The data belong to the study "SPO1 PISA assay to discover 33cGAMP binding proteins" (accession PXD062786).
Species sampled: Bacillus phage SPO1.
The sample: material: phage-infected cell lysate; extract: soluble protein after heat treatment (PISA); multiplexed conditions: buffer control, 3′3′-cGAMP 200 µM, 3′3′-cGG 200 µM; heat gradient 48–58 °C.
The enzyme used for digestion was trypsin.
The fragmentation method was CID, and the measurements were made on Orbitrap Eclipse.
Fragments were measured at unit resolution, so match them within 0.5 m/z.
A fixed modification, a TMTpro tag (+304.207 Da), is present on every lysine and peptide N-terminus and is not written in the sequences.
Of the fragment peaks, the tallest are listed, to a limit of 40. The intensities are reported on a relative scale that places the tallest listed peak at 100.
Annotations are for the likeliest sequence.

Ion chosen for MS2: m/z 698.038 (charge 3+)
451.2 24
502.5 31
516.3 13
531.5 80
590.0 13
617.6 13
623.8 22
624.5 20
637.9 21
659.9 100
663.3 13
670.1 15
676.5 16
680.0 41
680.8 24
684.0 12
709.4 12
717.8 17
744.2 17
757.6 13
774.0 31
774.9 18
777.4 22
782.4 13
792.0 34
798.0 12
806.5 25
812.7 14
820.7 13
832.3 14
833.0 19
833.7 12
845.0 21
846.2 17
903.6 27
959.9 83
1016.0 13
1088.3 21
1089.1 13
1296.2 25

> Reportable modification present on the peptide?
None.

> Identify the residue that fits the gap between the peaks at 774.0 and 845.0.
A difference of 71.0 is observed; it matches alanine (A), residue mass 71.0.

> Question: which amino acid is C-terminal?
R (arginine).

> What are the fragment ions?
{"y6": 774.0, "y7": 845.0, "y8(2+)": 516.3, "y9": 1088.3, "b5": 792.0, "b7(2+)": 502.5, "b8(2+)": 531.5, "b9(2+)": 624.5, "b15(2+)": 959.9, "y5 or b10(2+)": 659.9, "y6 13C": 774.9, "y9 13C": 1089.1}

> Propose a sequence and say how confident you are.
GTISEVIGWANEDQIR
How sure: near certain, 99%
Close rivals: -

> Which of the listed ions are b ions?
b5, b7, b8, b9 and b15.

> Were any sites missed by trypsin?
No.